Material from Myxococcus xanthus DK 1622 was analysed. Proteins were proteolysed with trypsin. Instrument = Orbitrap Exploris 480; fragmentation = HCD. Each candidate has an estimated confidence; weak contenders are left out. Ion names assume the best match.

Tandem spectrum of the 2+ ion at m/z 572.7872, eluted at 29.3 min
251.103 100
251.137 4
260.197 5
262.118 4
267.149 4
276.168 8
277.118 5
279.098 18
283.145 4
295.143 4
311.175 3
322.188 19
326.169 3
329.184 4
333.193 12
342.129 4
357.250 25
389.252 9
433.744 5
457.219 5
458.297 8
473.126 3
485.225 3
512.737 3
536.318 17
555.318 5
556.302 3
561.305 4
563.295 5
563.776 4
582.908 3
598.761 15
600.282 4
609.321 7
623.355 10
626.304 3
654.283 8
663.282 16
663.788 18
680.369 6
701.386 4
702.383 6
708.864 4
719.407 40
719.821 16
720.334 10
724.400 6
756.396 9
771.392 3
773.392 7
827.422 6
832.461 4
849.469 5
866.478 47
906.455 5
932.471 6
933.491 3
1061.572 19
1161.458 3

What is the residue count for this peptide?
9 amino acid residues.

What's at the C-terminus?
K (lysine).

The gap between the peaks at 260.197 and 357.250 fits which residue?
The distance between the peaks is 97.053, which fits the residue mass of proline (P), 97.053.

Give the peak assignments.
- 260.197: y2
- 357.250: y3
- 458.297: y4
- 719.407: y6
- 866.478: y7
- 433.744: y7++
- 279.098: b2
- 555.318: y5-NH3
- 702.383: y6-NH3
- 251.103: a2
- 262.118: internal FN
- 267.149: internal FF-CO
- 295.143: internal FF

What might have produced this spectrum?
1. DYFFNTPLK, probability 99%

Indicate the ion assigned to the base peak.
m/z 251.103 is a2: the first 2 residues (DY), charge 1+, minus CO.

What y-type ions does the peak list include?
y2, y3, y4, y6 and y7.

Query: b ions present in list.
b2.

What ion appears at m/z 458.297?
The peak at m/z 458.297 is the ion y4, which here means the last 4 residues (TPLK), charge 1+.